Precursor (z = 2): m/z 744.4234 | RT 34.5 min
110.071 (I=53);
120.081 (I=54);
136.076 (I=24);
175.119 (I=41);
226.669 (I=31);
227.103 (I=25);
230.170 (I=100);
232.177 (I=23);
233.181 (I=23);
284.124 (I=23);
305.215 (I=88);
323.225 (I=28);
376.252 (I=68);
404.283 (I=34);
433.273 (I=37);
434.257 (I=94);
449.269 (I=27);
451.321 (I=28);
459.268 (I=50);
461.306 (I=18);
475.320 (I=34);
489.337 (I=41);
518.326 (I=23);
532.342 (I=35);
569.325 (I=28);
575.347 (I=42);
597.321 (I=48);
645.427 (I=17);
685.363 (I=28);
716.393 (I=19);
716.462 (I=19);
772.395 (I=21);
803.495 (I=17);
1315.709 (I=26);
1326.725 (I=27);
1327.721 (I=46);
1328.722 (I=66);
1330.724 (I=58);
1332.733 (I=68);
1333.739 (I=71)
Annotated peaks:
175.119 y1
459.268 y5
685.363 y7
772.395 y8
376.252 b1
489.337 b2
716.462 b4
803.495 b5
305.215 cleaved tag
First choice: [+304.2071]-ALINSPEGAVGR
Probability: 99%
Modifications: a TMTpro tag on the N-terminus; Explained intensity: 23%; Backbone bonds with an ion: 6 of 11; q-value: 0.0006; Protein: Deoxyribonuclease-2-alpha (DNASE2, O00115); Precursor neutral mass: 1486.832 Da

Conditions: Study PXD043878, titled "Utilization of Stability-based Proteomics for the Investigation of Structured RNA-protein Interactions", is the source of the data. Species of origin: Homo sapiens. The sample: strain: LNCaP; material: nuclear lysate. The peptides come from proteins digested with trypsin. Which instrument and fragmentation? Orbitrap Exploris 480 and HCD.